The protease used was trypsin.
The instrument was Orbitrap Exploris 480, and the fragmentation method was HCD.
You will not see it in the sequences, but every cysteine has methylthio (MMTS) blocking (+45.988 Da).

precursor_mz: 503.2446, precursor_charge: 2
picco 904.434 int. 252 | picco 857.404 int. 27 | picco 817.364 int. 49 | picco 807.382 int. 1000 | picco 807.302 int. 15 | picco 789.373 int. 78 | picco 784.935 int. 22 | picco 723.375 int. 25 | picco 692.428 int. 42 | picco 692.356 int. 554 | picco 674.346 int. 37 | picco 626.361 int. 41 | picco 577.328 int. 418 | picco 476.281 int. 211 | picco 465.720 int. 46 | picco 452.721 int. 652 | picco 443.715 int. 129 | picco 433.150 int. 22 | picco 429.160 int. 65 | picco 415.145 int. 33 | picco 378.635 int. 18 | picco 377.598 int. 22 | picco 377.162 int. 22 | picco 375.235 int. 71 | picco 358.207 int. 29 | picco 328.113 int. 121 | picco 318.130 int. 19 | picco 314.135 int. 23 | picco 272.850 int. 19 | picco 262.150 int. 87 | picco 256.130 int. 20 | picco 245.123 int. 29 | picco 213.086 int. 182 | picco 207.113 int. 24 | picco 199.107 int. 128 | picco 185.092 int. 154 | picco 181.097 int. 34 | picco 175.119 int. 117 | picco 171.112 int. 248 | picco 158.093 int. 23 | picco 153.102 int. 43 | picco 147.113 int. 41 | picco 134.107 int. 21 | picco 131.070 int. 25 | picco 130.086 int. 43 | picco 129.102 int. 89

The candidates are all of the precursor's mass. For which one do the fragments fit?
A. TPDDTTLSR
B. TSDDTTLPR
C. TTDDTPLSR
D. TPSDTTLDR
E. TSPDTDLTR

Candidate A. Per candidate, the matched b and y ions number 12 for A, 3 for B, 7 for C, 5 for D and 3 for E.

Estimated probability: 99%
Annotated peaks:
mz,ion
158.093,y1-NH3
171.112,a2
175.119,y1
181.097,b2-H2O
185.092,internal-PD-CO
199.107,b2
213.086,internal-PD
245.123,y2-NH3
262.150,y2
314.135,b3
318.130,internal-DTT
328.113,internal-PDD
358.207,y3-NH3
375.235,y3
429.160,b4
443.715,y8-H2O²⁺
452.721,y8²⁺
476.281,y4
577.328,y5
674.346,y6-H2O
692.356,y6
789.373,y7-H2O
807.382,y7
904.434,y8